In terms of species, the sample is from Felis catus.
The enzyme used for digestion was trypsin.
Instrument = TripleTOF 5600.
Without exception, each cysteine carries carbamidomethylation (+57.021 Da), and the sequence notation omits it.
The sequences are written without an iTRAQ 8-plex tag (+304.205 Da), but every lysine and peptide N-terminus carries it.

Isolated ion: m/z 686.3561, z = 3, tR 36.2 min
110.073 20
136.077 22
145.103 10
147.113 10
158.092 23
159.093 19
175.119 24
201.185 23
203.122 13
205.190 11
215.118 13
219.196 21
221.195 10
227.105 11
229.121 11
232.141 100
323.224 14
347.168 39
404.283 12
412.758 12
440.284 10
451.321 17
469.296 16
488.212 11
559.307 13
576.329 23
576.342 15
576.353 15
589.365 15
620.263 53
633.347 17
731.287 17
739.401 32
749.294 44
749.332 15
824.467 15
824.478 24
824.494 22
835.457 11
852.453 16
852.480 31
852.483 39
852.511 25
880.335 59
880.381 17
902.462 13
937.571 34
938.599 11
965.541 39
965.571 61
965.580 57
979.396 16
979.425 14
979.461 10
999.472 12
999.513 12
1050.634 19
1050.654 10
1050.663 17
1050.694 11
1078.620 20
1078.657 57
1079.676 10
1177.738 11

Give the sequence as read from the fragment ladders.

Precursor m/z 686.3561 at 3+ works out to 2056.046 Da neutral mass.

From the C-terminus, the y series, with water plus one proton (19.018) as its origin:
y1 175.119: +156.101 = R
y2 232.141: +57.022 = G
y3 347.168: +115.027 = D
y(n) 620.263: +273.095 = a mass that would fit C(+57.02) + L/I, or S + W
y(n) 749.294: +129.031 = E
y(n) 880.335: +131.041 = M
Difference between MH+ and the last y ion: 1176.72 = a gap, left open

In the b series, reading runs from the N-terminus and begins at a proton (1.007):
b2 576.342: +575.335 = a mass that would fit D + R, after taking off the terminal +304.21
b3 739.401: +163.059 = Y
b4 852.483: +113.082 = L/I
b5 965.571: +113.088 = L/I
b6 1078.657: +113.086 = L/I
b7 1177.738: +99.081 = V

Reading, N- to C-terminus: (575.335 Da)YLLLVME(273.095 Da)DGR (unresolved stretches are given as masses). L is written for L/I.

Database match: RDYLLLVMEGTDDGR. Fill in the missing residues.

Gap 575.335 -> [iTRAQ8plex]-RD (575.333)
Gap 273.095 -> GTD (273.096)
Its calculated mass is 2056.057 Da, and the precursor gives 2056.046.

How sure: 99%
Fragment matches: y2 (232.14) | b5 (965.57) | y8 (880.34) | b6 (1078.66) | y6 (620.26) | y7 (749.29) | y3 (347.17) | b4 (852.48) | a5 (937.57) | b3 (739.40) | y1 (175.12) | y1-NH3 (158.09) | Y immonium (136.08) | a4 (824.49) | y7-H2O (731.29) | a6 (1050.66) | b7²⁺ (589.37) | b2 (576.34) | y9 (979.43) | b2-NH3 (559.31) | y2-NH3 (215.12) | b4-NH3 (835.46) | b7 (1177.74)